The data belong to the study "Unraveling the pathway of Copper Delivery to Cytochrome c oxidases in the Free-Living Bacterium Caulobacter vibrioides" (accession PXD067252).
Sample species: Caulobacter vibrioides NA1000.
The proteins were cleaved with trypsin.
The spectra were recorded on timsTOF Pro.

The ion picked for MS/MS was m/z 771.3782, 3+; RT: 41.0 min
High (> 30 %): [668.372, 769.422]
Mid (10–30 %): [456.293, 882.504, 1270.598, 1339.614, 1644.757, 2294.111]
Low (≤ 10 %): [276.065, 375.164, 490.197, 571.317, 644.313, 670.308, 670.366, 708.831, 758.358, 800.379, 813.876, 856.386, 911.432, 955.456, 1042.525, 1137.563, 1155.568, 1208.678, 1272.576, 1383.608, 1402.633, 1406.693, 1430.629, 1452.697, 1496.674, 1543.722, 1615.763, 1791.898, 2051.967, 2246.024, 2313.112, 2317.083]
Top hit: FLDEVHDVSLDC(cam)LTPDPALR
Confidence: very strong
Modified residues: carbamidomethylation on C12
Molecular formula: C101H158N26O34S
Calculated monoisotopic mass: 2311.1154 Da
Precursor error: -1.2 ppm
Backbone bonds with an ion: 10 of 19
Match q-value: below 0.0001
Order taken from the database: F1-L2, D3-D7, S9-L10, P17-R20
Annotated peaks:
  456.293 y4
  571.317 y5
  668.372 y6
  769.422 y7
  882.504 y8
  1042.525 y9
  2051.967 y18
  856.386 b7
  955.456 b8
  1155.568 b10
  1270.598 b11
  1430.629 b12
  1543.722 b13
  1644.757 b14
  1137.563 b10-18
  813.876 b14-18^2
  1402.633 a12
  276.065 int. DC(cam)
  490.197 int. DC(cam)LT